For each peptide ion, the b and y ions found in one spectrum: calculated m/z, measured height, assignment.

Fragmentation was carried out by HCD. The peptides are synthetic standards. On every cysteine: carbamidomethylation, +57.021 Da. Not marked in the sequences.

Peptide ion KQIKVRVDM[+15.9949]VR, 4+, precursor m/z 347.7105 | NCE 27
[
peak 175.119 36 (y1)
peak 257.161 12 (b2)
peak 274.187 40 (y2)
peak 323.206 96 (b8^3)
peak 340.199 12 (y8^3)
peak 370.245 12 (b3)
peak 377.894 8 (y9^3)
peak 396.213 32 (y6^2)
peak 420.580 12 (y10^3)
peak 421.223 16 (y3)
peak 445.747 100 (y7^2)
peak 484.306 4 (b8^2)
peak 509.795 28 (y8^2)
]

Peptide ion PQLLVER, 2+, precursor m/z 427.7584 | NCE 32
[
peak 175.119 29 (y1)
peak 226.119 59 (b2)
peak 258.661 1 (y4^2)
peak 304.162 8 (y2)
peak 339.203 13 (b3)
peak 403.230 17 (y3)
peak 452.287 2 (b4)
peak 516.314 39 (y4)
peak 629.398 100 (y5)
peak 757.457 56 (y6)
]

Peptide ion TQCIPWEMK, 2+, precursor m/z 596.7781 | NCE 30
[
peak 147.113 6 (y1)
peak 230.114 39 (b2)
peak 278.153 9 (y2)
peak 345.668 1 (y5^2)
peak 390.144 18 (b3)
peak 407.196 6 (y3)
peak 503.228 1 (b4)
peak 593.275 6 (y4)
peak 690.328 100 (y5)
peak 803.412 15 (y6)
peak 963.443 47 (y7)
]

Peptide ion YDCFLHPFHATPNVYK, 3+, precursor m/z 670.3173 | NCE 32
[
peak 147.113 65 (y1)
peak 279.098 73 (b2)
peak 310.176 97 (y2)
peak 310.674 3 (y5^2)
peak 409.245 17 (y3)
peak 418.673 2 (b6^2)
peak 439.128 60 (b3)
peak 465.246 61 (y8^2)
peak 467.200 10 (b7^2)
peak 523.287 7 (y4)
peak 538.780 11 (y9^2)
peak 540.734 1 (b8^2)
peak 586.197 9 (b4)
peak 587.306 76 (y10^2)
peak 609.263 12 (b9^2)
peak 620.340 100 (y5)
peak 644.782 7 (b10^2)
peak 655.836 48 (y11^2)
peak 695.306 13 (b11^2)
peak 699.281 8 (b5)
peak 712.378 23 (y12^2)
peak 721.388 41 (y6)
peak 743.832 2 (b12^2)
peak 785.912 32 (y13^2)
peak 792.425 48 (y7)
peak 800.854 21 (b13^2)
peak 836.340 22 (b6)
peak 850.388 10 (b14^2)
peak 865.927 60 (y14^2)
peak 923.441 52 (y15^2)
peak 929.484 29 (y8)
peak 1076.552 14 (y9)
peak 1080.461 6 (b8)
peak 1173.605 94 (y10)
peak 1217.520 3 (b9)
peak 1288.557 2 (b10)
peak 1310.664 7 (y11)
peak 1389.604 4 (b11)
]

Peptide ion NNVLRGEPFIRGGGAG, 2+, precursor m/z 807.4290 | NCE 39
[
peak 229.093 100 (b2)
peak 328.162 38 (b3)
peak 441.246 8 (b4)
peak 474.242 11 (y6)
peak 597.347 14 (b5)
peak 783.411 41 (b7)
peak 831.447 80 (y9)
peak 960.490 12 (y10)
peak 1017.511 43 (y11)
peak 1027.532 26 (b9)
peak 1140.616 10 (b10)
]

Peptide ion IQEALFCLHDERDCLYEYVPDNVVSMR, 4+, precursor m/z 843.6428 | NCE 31
[
peak 175.119 3 (y1)
peak 242.150 17 (b2)
peak 371.193 4 (b3)
peak 393.191 6 (y3)
peak 442.230 4 (b4)
peak 459.229 35 (y8^2)
peak 492.260 16 (y4)
peak 508.763 2 (y9^2)
peak 591.328 4 (y5)
peak 705.371 16 (y6)
peak 731.663 3 (b17^3)
peak 820.398 12 (y7)
peak 894.396 2 (b14^2)
peak 917.451 100 (y8)
peak 950.938 6 (b15^2)
peak 1016.519 6 (y9)
peak 1032.469 10 (b16^2)
peak 1044.140 2 (y25^3)
peak 1096.991 31 (b17^2)
peak 1112.556 1 (b9)
peak 1178.522 16 (b18^2)
peak 1199.034 2 (y19^2)
peak 1227.583 2 (b10)
peak 1228.057 5 (b19^2)
peak 1308.625 2 (y11)
peak 1335.591 2 (y21^2)
]

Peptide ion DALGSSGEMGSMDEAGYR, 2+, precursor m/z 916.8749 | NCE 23
[
peak 175.119 12 (y1)
peak 187.071 13 (b2)
peak 300.155 20 (b3)
peak 338.182 5 (y2)
peak 357.177 20 (b4)
peak 395.204 28 (y3)
peak 444.209 19 (b5)
peak 466.241 17 (y4)
peak 531.241 14 (b6)
peak 588.262 5 (b7)
peak 595.283 12 (y5)
peak 695.274 4 (y13^2)
peak 710.310 29 (y6)
peak 717.305 34 (b8)
peak 738.790 10 (y14^2)
peak 767.301 64 (y15^2)
peak 823.843 83 (y16^2)
peak 841.351 22 (y7)
peak 848.345 29 (b9)
peak 859.361 2 (y17^2)
peak 905.367 10 (b10)
peak 928.383 29 (y8)
peak 985.404 100 (y9)
peak 992.399 8 (b11)
peak 1116.445 64 (y10)
peak 1123.439 4 (b12)
peak 1238.466 4 (b13)
peak 1245.487 16 (y11)
peak 1302.509 41 (y12)
peak 1367.509 6 (b14)
peak 1389.541 36 (y13)
peak 1438.546 7 (b15)
peak 1476.573 14 (y14)
peak 1533.594 19 (y15)
]

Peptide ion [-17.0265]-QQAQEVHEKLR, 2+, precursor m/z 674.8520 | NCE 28
[
peak 175.119 37 (y1)
peak 240.098 39 (b2)
peak 288.203 25 (y2)
peak 311.135 36 (b3)
peak 341.703 8 (y5^2)
peak 391.238 8 (y6^2)
peak 416.298 41 (y3)
peak 439.194 35 (b4)
peak 455.759 11 (y7^2)
peak 519.788 20 (y8^2)
peak 545.341 47 (y4)
peak 555.307 41 (y9^2)
peak 568.236 52 (b5)
peak 587.796 1 (b10^2)
peak 667.305 7 (b6)
peak 682.399 100 (y5)
peak 781.468 41 (y6)
peak 804.363 13 (b7)
peak 910.510 30 (y7)
peak 933.406 12 (b8)
peak 1038.569 7 (y8)
peak 1061.501 7 (b9)
peak 1109.606 4 (y9)
peak 1174.585 6 (b10)
]

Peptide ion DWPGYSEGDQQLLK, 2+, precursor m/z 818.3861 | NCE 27
[
peak 147.113 2 (y1)
peak 260.197 2 (y2)
peak 302.114 7 (b2)
peak 456.188 1 (b4)
peak 629.398 3 (y5)
peak 667.833 100 (y12^2)
peak 706.283 2 (b6)
peak 801.446 6 (y7)
peak 930.489 4 (y8)
peak 1017.521 10 (y9)
peak 1180.584 3 (y10)
peak 1237.606 5 (y11)
peak 1334.659 10 (y12)
]

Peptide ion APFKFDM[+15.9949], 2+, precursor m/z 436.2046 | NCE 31
[
peak 166.053 31 (y1)
peak 169.097 15 (b2)
peak 281.080 15 (y2)
peak 316.166 1 (b3)
peak 400.686 100 (y6^2)
peak 428.149 26 (y3)
peak 556.244 38 (y4)
peak 703.312 90 (y5)
peak 706.356 2 (b6)
peak 800.365 16 (y6)
]